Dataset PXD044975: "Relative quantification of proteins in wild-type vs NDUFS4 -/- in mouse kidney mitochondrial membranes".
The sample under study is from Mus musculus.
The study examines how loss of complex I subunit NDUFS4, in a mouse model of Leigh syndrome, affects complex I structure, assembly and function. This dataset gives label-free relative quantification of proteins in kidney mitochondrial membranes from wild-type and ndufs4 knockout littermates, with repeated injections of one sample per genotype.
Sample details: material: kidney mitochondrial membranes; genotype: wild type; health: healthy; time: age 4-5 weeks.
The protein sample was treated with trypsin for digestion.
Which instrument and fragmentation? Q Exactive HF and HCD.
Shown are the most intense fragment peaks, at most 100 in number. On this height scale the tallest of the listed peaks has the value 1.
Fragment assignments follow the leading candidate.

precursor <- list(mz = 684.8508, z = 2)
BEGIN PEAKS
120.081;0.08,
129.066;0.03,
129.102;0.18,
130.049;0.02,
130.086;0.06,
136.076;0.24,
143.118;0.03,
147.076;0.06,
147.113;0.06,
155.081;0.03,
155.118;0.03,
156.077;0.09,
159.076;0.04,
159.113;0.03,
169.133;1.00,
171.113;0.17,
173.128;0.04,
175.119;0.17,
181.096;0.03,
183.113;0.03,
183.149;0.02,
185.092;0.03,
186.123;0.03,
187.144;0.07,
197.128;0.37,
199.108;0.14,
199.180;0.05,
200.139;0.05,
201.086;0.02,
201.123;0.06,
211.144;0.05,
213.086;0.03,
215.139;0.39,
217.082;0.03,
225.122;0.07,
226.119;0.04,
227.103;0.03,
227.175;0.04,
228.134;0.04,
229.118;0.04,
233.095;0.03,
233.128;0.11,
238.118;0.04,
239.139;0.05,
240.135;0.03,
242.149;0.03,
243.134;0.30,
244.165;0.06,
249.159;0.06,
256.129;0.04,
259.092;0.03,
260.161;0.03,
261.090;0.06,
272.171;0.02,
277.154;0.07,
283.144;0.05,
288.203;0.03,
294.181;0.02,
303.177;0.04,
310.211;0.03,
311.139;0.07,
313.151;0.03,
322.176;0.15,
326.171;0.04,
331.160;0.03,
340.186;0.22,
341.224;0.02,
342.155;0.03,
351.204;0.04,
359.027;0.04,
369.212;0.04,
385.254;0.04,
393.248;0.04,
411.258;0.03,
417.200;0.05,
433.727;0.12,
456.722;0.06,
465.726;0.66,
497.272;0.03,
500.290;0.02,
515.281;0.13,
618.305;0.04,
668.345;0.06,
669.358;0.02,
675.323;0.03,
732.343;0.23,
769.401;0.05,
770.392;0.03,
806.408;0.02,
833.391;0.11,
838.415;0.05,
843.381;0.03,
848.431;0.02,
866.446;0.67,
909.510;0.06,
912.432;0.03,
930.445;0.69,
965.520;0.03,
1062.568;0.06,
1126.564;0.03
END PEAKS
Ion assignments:
  175.119 y1
  303.177 y3
  618.305 y6
  675.323 y7
  732.343 y8
  833.391 y9
  417.200 y9++
  930.445 y10
  465.726 y10++
  1126.564 y12
  243.134 b2
  340.186 b3
  668.345 y8-CH4SO
  866.446 y10-CH4SO
  912.432 y10-H2O
  433.727 y10-CH4SO++
  456.722 y10-H2O++
  965.520 y11-CH4SO
  1062.568 y12-CH4SO
  225.122 b2-H2O
  322.176 b3-H2O
  215.139 a2
  238.118 int. PTG-H2O
  256.129 int. PTG
  294.181 int. PVP
  310.211 int. LPV
  313.151 int. PTGG
Top candidate: ELPVPTGGPM[Oxidation]AGAR (0.99)
Modifications: oxidation on M10
Calculated monoisotopic mass: 1367.6867 Da
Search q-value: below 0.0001
From protein: V-type proton ATPase subunit B, brain isoform (Atp6v1b2, P62814)
Protein positions: 16-29
Organism: Mus musculus